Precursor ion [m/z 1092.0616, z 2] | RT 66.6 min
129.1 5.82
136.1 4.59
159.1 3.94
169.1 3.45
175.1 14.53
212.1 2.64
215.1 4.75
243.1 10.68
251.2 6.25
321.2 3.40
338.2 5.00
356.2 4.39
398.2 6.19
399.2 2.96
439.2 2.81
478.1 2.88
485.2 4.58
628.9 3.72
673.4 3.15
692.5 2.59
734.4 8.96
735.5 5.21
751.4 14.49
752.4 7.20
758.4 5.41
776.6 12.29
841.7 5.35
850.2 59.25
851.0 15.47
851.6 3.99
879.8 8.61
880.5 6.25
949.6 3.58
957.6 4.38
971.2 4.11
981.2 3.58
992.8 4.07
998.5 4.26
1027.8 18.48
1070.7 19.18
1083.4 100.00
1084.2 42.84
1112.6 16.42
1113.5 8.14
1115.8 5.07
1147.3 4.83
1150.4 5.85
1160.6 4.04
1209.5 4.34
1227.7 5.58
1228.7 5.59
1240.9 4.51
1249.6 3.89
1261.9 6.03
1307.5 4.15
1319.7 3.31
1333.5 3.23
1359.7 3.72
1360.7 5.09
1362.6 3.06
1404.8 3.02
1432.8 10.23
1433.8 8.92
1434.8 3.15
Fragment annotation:
  136.1 Y immonium
  175.1 y1+
  215.1 a2+
  243.1 b2+
  321.2 y2-NH3+
  356.2 b3+
  439.2 y3+
  485.2 b4+
  692.5 y11++
  734.4 y6-NH3+
  735.5 y6-NH3+ 13C
  751.4 y6+
  752.4 y6+ 13C
  776.6 y13++
  850.2 y14++
  1027.8 y17++
  1083.4 parent-H2O++
  1112.6 y9+
  1113.5 y9+ 13C
  1209.5 y10-H2O+
  1227.7 y10+
  1404.8 a12+
  1432.8 b12+
  1433.8 b12+ 13C
Likeliest peptide: EILEFPARDVYVPNTTYR
Estimated probability: 99%
Other contenders: -
Modified residues: none; Calculated monoisotopic mass: 2182.1059 Da; Precursor mass error: +1.3 ppm; Intensity explained: 58%; Bonds covered: 11 of 17; Protein: Dedicator of cytokinesis protein 7 (Dock7, Q8R1A4); Species: Mus musculus; Residues whose order the peaks leave open: P6-A7, V10-V12, P13-T15, T16-Y17

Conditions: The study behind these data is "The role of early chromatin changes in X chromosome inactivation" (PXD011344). The sample was sourced from Mus musculus. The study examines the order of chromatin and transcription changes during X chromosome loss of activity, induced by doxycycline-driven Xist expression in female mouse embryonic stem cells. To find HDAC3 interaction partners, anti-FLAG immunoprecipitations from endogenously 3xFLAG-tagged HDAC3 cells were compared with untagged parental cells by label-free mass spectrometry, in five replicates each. Recorded for this sample: strain: TX1072 female embryonic stem cell line or derived clone; material: embryonic stem cell nuclear extract; extract: anti-FLAG immunoprecipitation, on-bead digest. Protein cleavage by trypsin. Spectra were acquired by HCD fragmentation; the instrument was Orbitrap Fusion. Fragment masses are of low resolution, good to about 0.5 m/z.